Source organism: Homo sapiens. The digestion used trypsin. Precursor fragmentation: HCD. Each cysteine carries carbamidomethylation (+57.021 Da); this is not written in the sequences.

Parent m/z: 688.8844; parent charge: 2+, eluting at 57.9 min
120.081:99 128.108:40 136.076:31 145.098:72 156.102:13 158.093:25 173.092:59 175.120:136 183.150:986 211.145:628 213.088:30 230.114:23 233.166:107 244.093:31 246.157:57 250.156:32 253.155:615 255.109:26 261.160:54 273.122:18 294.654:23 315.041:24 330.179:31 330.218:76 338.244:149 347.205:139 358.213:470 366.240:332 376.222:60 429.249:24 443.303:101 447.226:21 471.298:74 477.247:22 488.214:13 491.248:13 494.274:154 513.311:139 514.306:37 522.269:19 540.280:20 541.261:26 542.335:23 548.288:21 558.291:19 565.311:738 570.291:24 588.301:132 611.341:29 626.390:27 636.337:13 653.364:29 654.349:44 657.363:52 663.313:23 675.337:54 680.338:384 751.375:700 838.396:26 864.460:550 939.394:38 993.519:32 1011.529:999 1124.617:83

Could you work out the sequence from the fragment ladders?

The precursor is at m/z 688.8844, its charge is 2+, and its neutral mass is 1375.754 Da.

y series, C-terminal end first, starting from the mass of water plus a proton (19.018):
y1 175.120: +156.102 = R
y2 246.157: +71.037 = A
y3 347.205: +101.048 = T
y4 494.274: +147.069 = F
y5 565.311: +71.037 = A
y6 680.338: +115.027 = D
y7 751.375: +71.037 = A
y8 864.460: +113.085 = L/I
y9 1011.529: +147.069 = F
y10 1124.617: +113.088 = L/I
Taking the last y ion from MH+ leaves 252.14 = unidentified residues

The b series goes from the N-terminus, and its starting value is a proton (1.007):
b1 156.102: +155.095 = L/I with the terminal +42.01
b2 253.155: +97.053 = P
b3 366.240: +113.085 = L/I
b4 513.311: +147.071 = F
b5 626.390: +113.079 = L/I

Assigned peptide (ac)-LPIFIADAFTAR, theoretical mass 1375.750 Da. These steps cannot tell L from I.

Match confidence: 99%
Peak annotations: y1 at 175.120, y2 at 246.157, y3 at 347.205, y4 at 494.274, y5 at 565.311, y6 at 680.338, y7 at 751.375, y8 at 864.460, y9 at 1011.529, y10 at 1124.617, y11 2+ at 611.341, b1 at 156.102, b2 at 253.155, b3 at 366.240, b4 at 513.311, b5 at 626.390, y1-NH3 at 158.093, y3-NH3 at 330.179, y4-NH3 at 477.247, y5-NH3 at 548.288, y6-NH3 at 663.313, y9-H2O at 993.519, a1 at 128.108, a3 at 338.244, int TA-CO at 145.098, int TA at 173.092, int PI-CO at 183.150, int PI at 211.145, int IF-CO at 233.166, int IF at 261.160, int PIF at 358.213, int FIAD at 447.226, int PIFI at 471.298, int PIFIA at 542.335, int PIFIAD at 657.363, imm(F) at 120.081